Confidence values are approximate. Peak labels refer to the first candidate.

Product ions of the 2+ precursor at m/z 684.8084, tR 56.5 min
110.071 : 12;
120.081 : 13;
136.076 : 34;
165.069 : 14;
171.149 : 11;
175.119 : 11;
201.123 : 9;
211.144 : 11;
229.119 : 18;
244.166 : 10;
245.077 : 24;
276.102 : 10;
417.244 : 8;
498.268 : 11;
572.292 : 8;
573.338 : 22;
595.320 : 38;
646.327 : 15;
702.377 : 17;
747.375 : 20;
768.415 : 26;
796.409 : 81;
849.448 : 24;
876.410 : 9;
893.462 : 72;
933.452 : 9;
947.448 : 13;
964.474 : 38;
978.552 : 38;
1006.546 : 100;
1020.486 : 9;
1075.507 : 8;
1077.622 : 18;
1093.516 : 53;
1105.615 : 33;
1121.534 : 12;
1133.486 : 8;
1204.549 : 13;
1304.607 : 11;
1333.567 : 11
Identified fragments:
120.08 → Imm-F
175.12 → y1
276.10 → b2
417.24 → y3
573.34 → y5
702.38 → y6
849.45 → y7
947.45 → y8-NH3
964.47 → y8
1075.51 → y9-H2O
1093.52 → y9
1204.55 → y10-NH3
Leading candidate: M[+15.9949]QEDFEGVLER, probability 0.99
Theoretical neutral mass: 1367.6027 Da
Precursor mass error: -0.4 ppm
Observed mass: 1367.602 Da

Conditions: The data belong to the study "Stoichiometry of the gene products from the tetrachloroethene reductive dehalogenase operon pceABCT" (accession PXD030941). Digestion of the proteins employed trypsin. MS instrument: Orbitrap Exploris 480.